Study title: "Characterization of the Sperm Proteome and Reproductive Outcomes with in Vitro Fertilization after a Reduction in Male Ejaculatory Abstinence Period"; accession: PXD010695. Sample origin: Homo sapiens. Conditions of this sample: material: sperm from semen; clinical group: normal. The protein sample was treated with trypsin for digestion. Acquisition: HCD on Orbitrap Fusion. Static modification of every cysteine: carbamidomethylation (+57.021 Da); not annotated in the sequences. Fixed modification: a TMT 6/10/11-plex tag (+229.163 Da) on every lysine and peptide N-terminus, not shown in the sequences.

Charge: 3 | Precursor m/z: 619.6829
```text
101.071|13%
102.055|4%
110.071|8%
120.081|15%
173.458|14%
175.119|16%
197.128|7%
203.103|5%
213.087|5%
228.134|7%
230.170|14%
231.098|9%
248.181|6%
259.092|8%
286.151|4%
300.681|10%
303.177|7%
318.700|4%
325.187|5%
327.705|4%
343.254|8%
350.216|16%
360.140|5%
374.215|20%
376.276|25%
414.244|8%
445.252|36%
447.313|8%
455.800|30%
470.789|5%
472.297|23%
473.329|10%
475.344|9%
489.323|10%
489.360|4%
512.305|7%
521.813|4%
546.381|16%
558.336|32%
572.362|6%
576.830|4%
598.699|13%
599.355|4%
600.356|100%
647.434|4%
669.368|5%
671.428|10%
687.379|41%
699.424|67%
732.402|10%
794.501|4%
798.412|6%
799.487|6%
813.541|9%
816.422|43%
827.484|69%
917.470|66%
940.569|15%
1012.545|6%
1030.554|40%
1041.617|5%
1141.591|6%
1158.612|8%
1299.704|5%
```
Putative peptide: LEQVQLTEELAAQR (99%)
Modified residues: only the fixed ones | Chemical formula: C77[13C]4H138N21[15N]O27 | Calculated mass: 1856.0206 Da | Mass error: +3.4 ppm | Explained intensity: 72% | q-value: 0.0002 | Source protein: Coiled-coil domain-containing protein 81 (CCDC81, Q6ZN84) | Location: 456-469
Peaks accounted for: Q immonium 101.071 | E immonium 102.055 | y(1) 175.119 | internal-TE-CO 203.103 | internal-TE-H2O 213.087 | internal-QV 228.134 | intact tag 230.170 | internal-TE 231.098 | internal-EE 259.092 | y(2)-NH3 286.151 | y(2) 303.177 | b(1) 343.254 | internal-TEE 360.140 | y(3) 374.215 | y(4) 445.252 | b(2) 472.297 | y(5) 558.336 | a(3) 572.362 | b(3) 600.356 | y(6)-H2O 669.368 | a(4) 671.428 | y(6) 687.379 | b(4) 699.424 | y(7)-H2O 798.412 | a(5) 799.487 | y(7) 816.422 | b(5) 827.484 | y(8) 917.470 | b(6) 940.569 | y(9)-H2O 1012.545 | y(9) 1030.554 | b(7) 1041.617 | y(10)-NH3 1141.591 | y(10) 1158.612 | b(9) 1299.704